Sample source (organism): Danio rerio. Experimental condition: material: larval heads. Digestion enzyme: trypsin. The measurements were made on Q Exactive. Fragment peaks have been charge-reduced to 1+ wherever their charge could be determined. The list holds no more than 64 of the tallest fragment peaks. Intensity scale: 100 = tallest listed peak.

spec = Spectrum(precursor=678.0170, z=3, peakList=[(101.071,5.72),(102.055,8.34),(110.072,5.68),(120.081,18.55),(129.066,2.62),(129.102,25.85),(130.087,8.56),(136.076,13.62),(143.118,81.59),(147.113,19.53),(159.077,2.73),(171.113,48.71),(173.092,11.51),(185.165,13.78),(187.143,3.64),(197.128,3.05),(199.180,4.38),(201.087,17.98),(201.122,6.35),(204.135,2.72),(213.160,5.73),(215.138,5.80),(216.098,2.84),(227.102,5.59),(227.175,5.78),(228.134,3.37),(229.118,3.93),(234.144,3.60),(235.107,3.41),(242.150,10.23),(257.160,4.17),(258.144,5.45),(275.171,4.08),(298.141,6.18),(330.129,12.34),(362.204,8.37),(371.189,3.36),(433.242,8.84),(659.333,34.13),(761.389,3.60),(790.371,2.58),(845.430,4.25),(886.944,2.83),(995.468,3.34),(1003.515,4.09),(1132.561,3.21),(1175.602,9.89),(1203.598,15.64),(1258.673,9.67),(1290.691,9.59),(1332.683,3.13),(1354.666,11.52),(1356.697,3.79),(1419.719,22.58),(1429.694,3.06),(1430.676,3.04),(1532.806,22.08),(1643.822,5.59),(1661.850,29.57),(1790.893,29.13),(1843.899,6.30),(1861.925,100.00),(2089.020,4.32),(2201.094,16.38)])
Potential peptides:
1. AVAEELSAERGFLPEASQK	0.99
PTMs: none
Molecular formula: C88H142N24O31
Theoretical neutral mass: 2031.0273 Da
Mass error: +0.9 ppm
Bonds covered: 11 of 18
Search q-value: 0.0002
From protein: Betaine--homocysteine S-methyltransferase 1 (bhmt, Q32LQ4)
Position in protein: 304-322
Species: Danio rerio
Observed mass: 2031.029 Da
Order taken from the database: A1-V2, A8-L13, P14-E15
Fragment matches:
m/z 1861.925: y17
m/z 143.118: a2
m/z 171.113: b2
m/z 659.333: y6
m/z 1661.850: y15
m/z 1790.893: y16
m/z 129.102: y1-H2O
m/z 1419.719: y13
m/z 1532.806: y14
m/z 147.113: y1
m/z 120.081: immonium F
m/z 201.087: internal AE
m/z 330.129: internal AEE
m/z 173.092: y3-NH3++
m/z 242.150: b3
m/z 433.242: y4
m/z 130.087: y1-NH3
m/z 362.204: y3
m/z 102.055: immonium E
m/z 201.122: internal LS
m/z 1843.899: y17-H2O
m/z 298.141: internal PEA
m/z 101.071: immonium Q
m/z 227.102: internal PE
m/z 1643.822: y15-H2O
m/z 258.144: y2-NH3
m/z 257.160: y2-H2O
m/z 275.171: y2
m/z 371.189: b4
m/z 1332.683: y12
m/z 216.098: internal SQ
m/z 886.944: y16-H2O++
m/z 159.077: internal SA